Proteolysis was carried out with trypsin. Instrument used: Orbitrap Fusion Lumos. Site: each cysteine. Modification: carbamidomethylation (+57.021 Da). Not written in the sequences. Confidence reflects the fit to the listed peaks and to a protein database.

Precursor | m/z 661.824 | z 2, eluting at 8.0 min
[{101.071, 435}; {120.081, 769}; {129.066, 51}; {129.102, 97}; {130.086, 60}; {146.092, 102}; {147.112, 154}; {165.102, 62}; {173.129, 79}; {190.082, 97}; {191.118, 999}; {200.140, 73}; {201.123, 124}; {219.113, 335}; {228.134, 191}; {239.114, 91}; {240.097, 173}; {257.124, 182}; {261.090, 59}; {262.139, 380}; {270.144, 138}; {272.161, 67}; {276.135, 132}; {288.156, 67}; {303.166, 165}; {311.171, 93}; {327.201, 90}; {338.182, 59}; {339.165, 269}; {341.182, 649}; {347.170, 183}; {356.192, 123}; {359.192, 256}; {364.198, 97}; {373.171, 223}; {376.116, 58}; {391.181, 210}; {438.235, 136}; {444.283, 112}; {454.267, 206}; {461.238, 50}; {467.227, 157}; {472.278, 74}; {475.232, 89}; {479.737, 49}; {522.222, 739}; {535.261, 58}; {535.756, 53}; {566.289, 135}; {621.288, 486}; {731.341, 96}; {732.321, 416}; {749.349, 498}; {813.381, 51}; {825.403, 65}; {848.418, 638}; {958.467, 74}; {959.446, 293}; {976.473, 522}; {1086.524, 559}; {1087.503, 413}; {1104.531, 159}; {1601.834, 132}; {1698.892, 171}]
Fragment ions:
101.071  immonium Q
120.081  immonium F
129.102  y1-H2O
130.086  y1-NH3
147.112  y1
191.118  a2
200.140  int. QV-CO
219.113  b2
228.134  int. QV
257.124  int. QQ
261.090  int. ME
262.139  y2
276.135  int. FQ
327.201  int. VQV
347.170  b3
356.192  int. QQV
373.171  y3-H2O
376.116  int. MED
391.181  y3
475.232  b4
479.737  y8-H2O 2+
522.222  y4
621.288  y5
731.341  y6-H2O
732.321  y6-NH3
749.349  y6
848.418  y7
958.467  y8-H2O
959.446  y8-NH3
976.473  y8
1086.524  y9-H2O
1087.503  y9-NH3
1104.531  y9
Best candidate: AFQQVQVMEDK, very strong, 99%
Calculated monoisotopic mass: 1321.6336 Da
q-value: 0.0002
Order not shown by the fragments: A1-F2